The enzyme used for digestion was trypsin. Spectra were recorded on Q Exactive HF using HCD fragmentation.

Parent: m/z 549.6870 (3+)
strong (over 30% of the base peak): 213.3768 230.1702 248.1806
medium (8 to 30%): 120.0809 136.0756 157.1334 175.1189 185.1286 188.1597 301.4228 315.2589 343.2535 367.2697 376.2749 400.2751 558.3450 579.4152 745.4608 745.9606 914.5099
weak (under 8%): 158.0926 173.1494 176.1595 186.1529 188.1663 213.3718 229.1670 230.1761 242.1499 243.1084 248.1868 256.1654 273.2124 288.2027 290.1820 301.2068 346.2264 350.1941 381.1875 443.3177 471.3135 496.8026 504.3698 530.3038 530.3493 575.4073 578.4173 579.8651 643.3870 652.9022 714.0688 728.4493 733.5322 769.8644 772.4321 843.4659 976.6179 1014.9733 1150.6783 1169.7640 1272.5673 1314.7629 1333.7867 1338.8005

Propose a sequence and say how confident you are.
  (+229.16)-LGASLGADK(+229.16)K(+229.16) [99%]

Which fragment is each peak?
mz,ion
230.1702,cleaved tag
376.2749,y(1)
367.2697,y(2)(2+)
343.2535,b(1)
914.5099,b(8)
315.2589,a(1)
400.2751,b(2)
558.3450,b(4)
471.3135,b(3)
530.3493,a(4)
443.3177,a(3)
652.9022,y(9)(2+)
728.4493,b(6)
733.5322,y(2)
976.6179,y(5)
579.8651,y(7)-H2O(2+)
242.1499,internal-LGA

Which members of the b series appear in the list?
b1, b2, b3, b4, b6 and b8.

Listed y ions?
y1, y2, y5 and y9.